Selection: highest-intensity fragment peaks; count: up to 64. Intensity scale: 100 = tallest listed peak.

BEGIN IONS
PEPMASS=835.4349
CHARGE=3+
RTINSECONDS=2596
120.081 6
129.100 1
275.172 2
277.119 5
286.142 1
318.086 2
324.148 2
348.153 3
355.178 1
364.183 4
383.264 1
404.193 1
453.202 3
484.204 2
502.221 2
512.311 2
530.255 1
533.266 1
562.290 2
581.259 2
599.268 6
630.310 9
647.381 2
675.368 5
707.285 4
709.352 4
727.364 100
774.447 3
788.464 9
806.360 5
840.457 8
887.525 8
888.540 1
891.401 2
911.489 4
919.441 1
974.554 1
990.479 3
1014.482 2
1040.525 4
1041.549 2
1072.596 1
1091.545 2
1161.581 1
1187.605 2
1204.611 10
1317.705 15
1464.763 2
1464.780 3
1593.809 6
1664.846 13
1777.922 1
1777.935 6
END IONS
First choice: LIGVEYIVSDDIFEALPPEEQK [firm, 99%]
Mods: none; Chemical formula: C115H178N24O38; Monoisotopic mass: 2503.2734 Da; Mass error: +3.8 ppm; Bonds covered: 15 of 21; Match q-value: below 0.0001; Neutral mass: 2503.283 Da
Identified fragments: 727.364 y6 | 1317.705 b12 | 1664.846 b15 | 1204.611 b11 | 630.310 y5 | 788.464 b7 | 887.525 b8 | 840.457 y7 | 120.081 imm F | 1593.809 b14 | 277.119 internal FE | 675.368 b6 | 911.489 y8 | 364.183 y6^2 | 1040.525 y9 | 709.352 y6-18 | 453.202 internal PPEE | 581.259 internal PPEEQ | 275.172 y2 | 1464.763 b13 | 1187.605 y10 | 512.311 b5 | 647.381 a6 | 484.204 internal PEEQ | 1777.922 b16 | 286.142 internal GVE | 533.266 y4 | 355.178 y6-18^2 | 383.264 b4 | 974.554 b9

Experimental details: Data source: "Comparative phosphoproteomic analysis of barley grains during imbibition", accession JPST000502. The study asks how after-ripening, which reduces grain dormancy, changes phosphosignaling in barley embryos during water imbibition. Freshly harvested and after-ripened half-grains were imbibed for 0, 1, 3 and 10 h, and the phosphoproteomes of the dissected embryos were compared. Proteins were cut into peptides with trypsin. Source instrument: TripleTOF 5600.